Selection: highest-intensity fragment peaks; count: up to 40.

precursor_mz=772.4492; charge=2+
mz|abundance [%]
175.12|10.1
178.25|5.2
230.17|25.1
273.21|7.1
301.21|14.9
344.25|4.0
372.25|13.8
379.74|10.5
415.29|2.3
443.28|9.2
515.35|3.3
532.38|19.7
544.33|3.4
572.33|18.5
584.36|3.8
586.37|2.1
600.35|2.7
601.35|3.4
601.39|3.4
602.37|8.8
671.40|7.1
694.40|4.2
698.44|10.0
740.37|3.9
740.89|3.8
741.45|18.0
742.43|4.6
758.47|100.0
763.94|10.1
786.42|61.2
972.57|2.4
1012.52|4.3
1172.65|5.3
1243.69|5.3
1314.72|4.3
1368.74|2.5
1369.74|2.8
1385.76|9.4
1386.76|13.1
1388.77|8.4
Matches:
* [TMT6plex]-AAAEVDPEK[TMT6plex]R [firm, 99%]
Molecular formula: C61[13C]8H116N16[15N]2O21 | Theoretical neutral mass: 1542.8772 Da | Share of listed intensity explained: 77% | Cleavages seen: 8 of 9 | Protein match: Extracellular solute-binding protein family 5 (Dhaf_3016, B8FZX8) | Taxon: Desulfitobacterium hafniense | Stretches of unproven order: P7-E8
Ion assignments: 175.12 (y1); 230.17 (intact tag); 273.21 (a1); 301.21 (b1); 344.25 (a2); 372.25 (b2); 415.29 (a3); 443.28 (b3); 515.35 (y2-NH3); 532.38 (y2); 544.33 (a4); 572.33 (b4); 584.36 (int PEK[TMT6plex]); 671.40 (b5); 741.45 (y4-NH3); 758.47 (y4); 763.94 (precursor-NH3^2); 786.42 (b6); 972.57 (y6); 1012.52 (b8); 1172.65 (y8); 1243.69 (y9)

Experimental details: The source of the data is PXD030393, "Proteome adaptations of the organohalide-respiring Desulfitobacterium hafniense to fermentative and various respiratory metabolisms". Organism(s): Desulfitobacterium hafniense DCB-2. Proteins were subjected to digestion with trypsin. Instrument: Orbitrap Fusion Lumos; fragmentation: HCD.